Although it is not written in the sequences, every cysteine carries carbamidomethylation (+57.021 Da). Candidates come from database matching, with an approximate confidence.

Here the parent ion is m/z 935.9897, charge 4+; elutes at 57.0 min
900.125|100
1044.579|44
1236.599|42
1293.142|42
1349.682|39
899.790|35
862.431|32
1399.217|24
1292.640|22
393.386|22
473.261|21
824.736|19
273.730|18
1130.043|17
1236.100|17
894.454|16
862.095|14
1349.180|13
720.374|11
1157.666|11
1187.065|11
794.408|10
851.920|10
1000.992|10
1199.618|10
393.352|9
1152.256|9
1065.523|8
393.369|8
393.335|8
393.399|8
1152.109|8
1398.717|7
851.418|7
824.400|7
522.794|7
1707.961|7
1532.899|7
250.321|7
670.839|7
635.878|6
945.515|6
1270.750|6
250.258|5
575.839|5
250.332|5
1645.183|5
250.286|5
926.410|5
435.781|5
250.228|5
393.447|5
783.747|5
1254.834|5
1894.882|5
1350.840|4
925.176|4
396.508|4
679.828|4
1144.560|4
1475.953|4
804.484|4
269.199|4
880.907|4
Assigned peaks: y10 1044.579; b23 2+ isotope 1236.599; b24 2+ isotope 1293.142; b25 2+ isotope 1349.682; b24 2+ 1292.640; y9 2+ 473.261; b23 2+ 1236.100; b25 2+ 1349.180; b13 2+ 720.374; y11 1157.666; b15 2+ isotope 851.920; b18 2+ 1000.992; b26 2+ 1398.717; b15 2+ 851.418; y10 2+ 522.794; b12 2+ 670.839; y12 2+ 635.878; y9 945.515; y12 1270.750
Top candidate: ALVQVVNCNGERVFDGELQEGGVLIVPQNFAVAAK 60%

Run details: The digestion used trypsin. The spectra come from LTQ Orbitrap, and fragmentation was by CID.